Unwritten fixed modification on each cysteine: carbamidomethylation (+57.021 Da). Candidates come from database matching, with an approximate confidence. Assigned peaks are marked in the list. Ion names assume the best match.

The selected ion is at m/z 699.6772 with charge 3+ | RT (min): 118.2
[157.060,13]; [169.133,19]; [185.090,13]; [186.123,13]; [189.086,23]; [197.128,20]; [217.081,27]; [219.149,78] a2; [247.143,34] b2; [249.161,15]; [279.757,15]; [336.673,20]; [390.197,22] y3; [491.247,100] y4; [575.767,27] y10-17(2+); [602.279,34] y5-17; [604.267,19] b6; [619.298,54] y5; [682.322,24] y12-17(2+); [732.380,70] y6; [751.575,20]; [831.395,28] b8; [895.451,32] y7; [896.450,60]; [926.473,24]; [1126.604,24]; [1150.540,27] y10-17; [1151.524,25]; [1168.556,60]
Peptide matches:
* VFADNGINVSGQYLQTNEK, probability 0.90
PTMs: none | Elemental formula: C91H141N25O32 | Calculated mass: 2096.0174 Da | Matched intensity: 58% | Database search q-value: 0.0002 | Organism: Pseudomonas aeruginosa | Precursor neutral mass: 2096.010 Da

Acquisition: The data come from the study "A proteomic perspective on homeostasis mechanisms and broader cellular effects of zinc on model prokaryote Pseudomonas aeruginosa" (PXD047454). This sample is of Pseudomonas aeruginosa PAO1 origin. Sample details: material: cells; medium: M9 minimal medium; time: 16 h (mid-log phase). Cleavage enzyme: trypsin. The instrument was Q Exactive.